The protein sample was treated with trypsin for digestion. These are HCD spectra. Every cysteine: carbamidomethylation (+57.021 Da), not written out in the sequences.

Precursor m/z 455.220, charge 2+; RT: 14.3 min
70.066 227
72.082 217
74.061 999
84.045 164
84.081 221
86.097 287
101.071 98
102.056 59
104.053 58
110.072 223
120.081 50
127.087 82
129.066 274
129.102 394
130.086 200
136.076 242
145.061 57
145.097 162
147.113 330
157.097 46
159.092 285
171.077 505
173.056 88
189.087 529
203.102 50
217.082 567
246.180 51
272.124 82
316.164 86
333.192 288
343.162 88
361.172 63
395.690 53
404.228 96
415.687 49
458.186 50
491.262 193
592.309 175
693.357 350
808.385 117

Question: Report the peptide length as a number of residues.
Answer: The peptide is 8 residues long.

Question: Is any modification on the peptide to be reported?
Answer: No reportable modification.

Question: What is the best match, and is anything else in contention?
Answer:
- TDTTSAWK, 99%

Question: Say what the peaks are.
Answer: y1 at 147.11, y2 at 333.19, y3 at 404.23, y4 at 491.26, y5 at 592.31, y6 at 693.36, y7 at 808.39, b2 at 217.08, y1-18 at 129.10, y1-17 at 130.09, y2-17 at 316.16, y7-18^2+ at 395.69, a1 at 74.06, a2 at 189.09, int TT at 203.10, int TTSA at 361.17, immonium K-17 at 84.08, immonium W at 159.09

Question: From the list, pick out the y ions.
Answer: y1, y2, y3, y4, y5, y6 and y7.

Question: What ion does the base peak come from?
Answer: m/z 74.061 is identified as a1, representing the first residue (T), charge 1+, minus CO.

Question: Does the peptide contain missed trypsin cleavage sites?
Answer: There are none.

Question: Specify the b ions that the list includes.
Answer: b2.